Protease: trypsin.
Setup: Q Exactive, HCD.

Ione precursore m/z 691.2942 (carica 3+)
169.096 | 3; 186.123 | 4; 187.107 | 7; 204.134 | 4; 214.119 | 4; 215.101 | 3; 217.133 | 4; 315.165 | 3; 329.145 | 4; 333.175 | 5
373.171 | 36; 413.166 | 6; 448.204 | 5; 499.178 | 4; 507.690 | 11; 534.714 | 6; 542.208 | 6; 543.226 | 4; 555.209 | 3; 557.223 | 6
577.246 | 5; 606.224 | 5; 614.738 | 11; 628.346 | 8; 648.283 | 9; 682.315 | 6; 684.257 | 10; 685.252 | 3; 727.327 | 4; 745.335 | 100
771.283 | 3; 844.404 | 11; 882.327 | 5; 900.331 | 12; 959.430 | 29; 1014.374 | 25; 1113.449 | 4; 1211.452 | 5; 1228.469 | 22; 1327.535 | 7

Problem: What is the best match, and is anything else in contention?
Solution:
1. GSSDHAESENVDVPAEDEGK (prob. 0.99)

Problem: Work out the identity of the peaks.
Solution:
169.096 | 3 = int(PA); 186.123 | 4 = y2-H2O+; 187.107 | 7 = y2-NH3+; 204.134 | 4 = y2+; 214.119 | 4 = int(NV); 215.101 | 3 = int(VD); 217.133 | 4 = unknown; 315.165 | 3 = y3-H2O+; 329.145 | 4 = int(NVD); 333.175 | 5 = y3+
373.171 | 36 = y7++; 413.166 | 6 = int(PAED); 448.204 | 5 = y4+; 499.178 | 4 = b10-NH3++; 507.690 | 11 = b10++; 534.714 | 6 = unknown; 542.208 | 6 = int(PAEDE); 543.226 | 4 = unknown; 555.209 | 3 = b6+; 557.223 | 6 = b11++
577.246 | 5 = y5+; 606.224 | 5 = b12-NH3++; 614.738 | 11 = b12++; 628.346 | 8 = unknown; 648.283 | 9 = y6+; 682.315 | 6 = unknown; 684.257 | 10 = b7+; 685.252 | 3 = unknown; 727.327 | 4 = y7-H2O+; 745.335 | 100 = y7+
771.283 | 3 = b8+; 844.404 | 11 = y8+; 882.327 | 5 = b9-H2O+; 900.331 | 12 = b9+; 959.430 | 29 = y9+; 1014.374 | 25 = b10+; 1113.449 | 4 = b11+; 1211.452 | 5 = b12-NH3+; 1228.469 | 22 = b12+; 1327.535 | 7 = b13+

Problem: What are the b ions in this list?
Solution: b6, b7, b8, b9, b10, b11, b12 and b13.

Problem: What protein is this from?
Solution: Interleukin enhancer binding factor 3 (ILF3, F1MMA0), residues 55 to 74.

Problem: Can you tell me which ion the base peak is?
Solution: m/z 745.335 is labelled y7+, which refers to the last 7 residues (PAEDEGK), charge 1+.

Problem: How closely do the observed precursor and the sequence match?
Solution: Referenced to the computed m/z of 691.2944, the error is -0.3 ppm.